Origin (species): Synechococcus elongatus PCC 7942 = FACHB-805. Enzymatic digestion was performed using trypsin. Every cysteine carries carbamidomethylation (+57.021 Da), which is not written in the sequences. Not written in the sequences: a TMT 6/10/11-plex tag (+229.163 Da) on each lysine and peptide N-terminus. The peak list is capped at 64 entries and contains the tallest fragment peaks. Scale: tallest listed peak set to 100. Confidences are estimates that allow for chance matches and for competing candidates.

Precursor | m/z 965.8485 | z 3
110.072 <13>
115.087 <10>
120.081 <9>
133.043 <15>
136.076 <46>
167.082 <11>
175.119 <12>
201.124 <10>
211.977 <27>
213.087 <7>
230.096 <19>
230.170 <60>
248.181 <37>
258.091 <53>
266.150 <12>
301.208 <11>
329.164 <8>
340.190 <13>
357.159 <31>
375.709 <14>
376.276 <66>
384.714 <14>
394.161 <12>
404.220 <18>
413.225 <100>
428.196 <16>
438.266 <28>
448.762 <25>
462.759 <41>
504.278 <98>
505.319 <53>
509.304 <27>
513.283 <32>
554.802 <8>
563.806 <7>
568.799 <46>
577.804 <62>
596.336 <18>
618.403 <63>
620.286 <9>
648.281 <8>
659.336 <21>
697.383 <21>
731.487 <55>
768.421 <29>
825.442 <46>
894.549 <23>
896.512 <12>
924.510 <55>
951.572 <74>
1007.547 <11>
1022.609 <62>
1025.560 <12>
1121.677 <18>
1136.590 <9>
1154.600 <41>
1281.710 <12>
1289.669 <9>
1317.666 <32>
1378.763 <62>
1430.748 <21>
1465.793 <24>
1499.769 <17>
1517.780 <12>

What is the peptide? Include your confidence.
- AHASTAGVTEYLSPCVAGYLLEK: confident

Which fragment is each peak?
110.072 imm H, 133.043 imm C(cam), 136.076 imm Y, 201.124 int VT, 230.096 int PC-CO, 230.170 intact tag, 258.091 int PC, 301.208 b1, 340.190 b5-H2O 2+, 357.159 int PCV, 375.709 b6-H2O 2+, 376.276 y1, 384.714 b6 2+, 394.161 int TEY, 404.220 b7-H2O 2+, 413.225 b7 2+, 428.196 int PCVA, 438.266 b2, 462.759 b8 2+, 504.278 b9-H2O 2+, 505.319 y2, 509.304 b3, 513.283 b9 2+, 568.799 b10-H2O 2+, 577.804 b10 2+, 596.336 b4, 618.403 y3, 648.281 int PCVAGY, 659.336 b11 2+, 697.383 b5, 731.487 y4, 768.421 b6, 825.442 b7, 894.549 y5, 896.512 a8, 924.510 b8, 951.572 y6, 1007.547 b9-H2O, 1022.609 y7, 1025.560 b9, 1121.677 y8, 1136.590 b10-H2O, 1154.600 b10, 1281.710 y9, 1289.669 y22-NH3 2+, 1317.666 b11, 1378.763 y10, 1430.748 b12, 1465.793 y11, 1499.769 b13-H2O, 1517.780 b13

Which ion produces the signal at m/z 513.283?
Identity of m/z 513.283: b9 2+ - the first 9 residues (AHASTAGVT), charge 2+.

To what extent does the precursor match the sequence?
Using the theoretical m/z of 965.8491, one obtains an error of -0.6 ppm.

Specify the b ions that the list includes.
b1, b2, b3, b4, b5, b6, b7, b8, b9, b10, b11, b12 and b13.

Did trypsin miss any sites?
Missed sites: 0.